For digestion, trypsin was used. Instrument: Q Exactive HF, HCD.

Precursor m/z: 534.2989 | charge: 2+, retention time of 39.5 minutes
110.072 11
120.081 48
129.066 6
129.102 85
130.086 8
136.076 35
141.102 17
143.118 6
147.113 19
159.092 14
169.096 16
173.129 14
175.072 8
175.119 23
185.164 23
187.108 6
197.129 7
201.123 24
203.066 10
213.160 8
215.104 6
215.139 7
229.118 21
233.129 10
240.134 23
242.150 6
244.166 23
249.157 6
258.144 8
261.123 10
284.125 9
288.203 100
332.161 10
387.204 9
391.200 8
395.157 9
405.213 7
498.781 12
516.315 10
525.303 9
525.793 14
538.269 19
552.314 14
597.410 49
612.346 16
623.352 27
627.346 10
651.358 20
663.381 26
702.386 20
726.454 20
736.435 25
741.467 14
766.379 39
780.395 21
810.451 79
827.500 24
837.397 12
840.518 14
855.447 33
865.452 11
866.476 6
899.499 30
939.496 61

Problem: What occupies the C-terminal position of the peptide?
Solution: Arginine (R)

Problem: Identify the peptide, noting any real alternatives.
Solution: KEFFIDLR, 99%

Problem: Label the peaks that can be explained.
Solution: F immonium (120.081), y1 (175.119), b2-H2O (240.134), b2 (258.144), y2 (288.203), b3-H2O (387.204), b3 (405.213), y4 (516.315), y5 (663.381), b6 (780.395), y6 (810.451), y7 (939.496)

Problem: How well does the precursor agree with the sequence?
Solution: The deviation from the calculated m/z of 534.2978 is +2.0 ppm.

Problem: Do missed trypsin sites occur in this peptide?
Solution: 1 missed, following K1.